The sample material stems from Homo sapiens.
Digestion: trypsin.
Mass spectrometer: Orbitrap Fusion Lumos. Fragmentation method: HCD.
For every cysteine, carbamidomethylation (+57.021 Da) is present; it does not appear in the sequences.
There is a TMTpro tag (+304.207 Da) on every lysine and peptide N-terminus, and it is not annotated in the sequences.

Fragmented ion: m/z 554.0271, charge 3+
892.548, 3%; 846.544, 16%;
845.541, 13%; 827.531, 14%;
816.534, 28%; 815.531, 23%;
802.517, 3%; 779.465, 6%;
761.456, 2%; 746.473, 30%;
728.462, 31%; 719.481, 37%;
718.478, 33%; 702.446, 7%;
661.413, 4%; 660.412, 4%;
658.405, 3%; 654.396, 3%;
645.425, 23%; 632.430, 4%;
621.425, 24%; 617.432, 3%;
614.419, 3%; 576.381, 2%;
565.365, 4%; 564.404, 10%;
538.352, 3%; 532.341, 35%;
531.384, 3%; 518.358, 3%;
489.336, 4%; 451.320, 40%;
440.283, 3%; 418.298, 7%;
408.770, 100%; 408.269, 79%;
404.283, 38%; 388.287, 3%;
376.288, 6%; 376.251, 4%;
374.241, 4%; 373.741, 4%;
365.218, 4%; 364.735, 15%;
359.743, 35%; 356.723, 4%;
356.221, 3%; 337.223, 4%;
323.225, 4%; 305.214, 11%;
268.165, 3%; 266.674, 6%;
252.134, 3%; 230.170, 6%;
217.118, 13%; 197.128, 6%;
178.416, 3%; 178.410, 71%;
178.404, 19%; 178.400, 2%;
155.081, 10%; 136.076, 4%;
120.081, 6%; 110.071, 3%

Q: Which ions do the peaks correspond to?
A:
451.320: y1 +K
564.404: y2 +I
621.425: y3 +G
718.478: y4 +P
359.743: y4²⁺
815.531: y5 +P
408.269: y5²⁺
404.283: b1 +V
532.341: b2 +Q
645.425: b3 +L
746.473: b4 +T
845.541: b5 +V
728.462: b4-H2O
827.531: b5-H2O
376.288: a1
617.432: a3
155.081: internal-PG
197.128: internal-VP
252.134: internal-PPG
268.165: internal-PGI
365.218: internal-PPGI
305.214: tag ion

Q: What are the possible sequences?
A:
1. VQLTVPPGIK (confident)

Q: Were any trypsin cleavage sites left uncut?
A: No missed sites.

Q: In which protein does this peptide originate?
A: Transport and Golgi organization protein 1 homolog (MIA3, Q5JRA6), residues 364 to 373.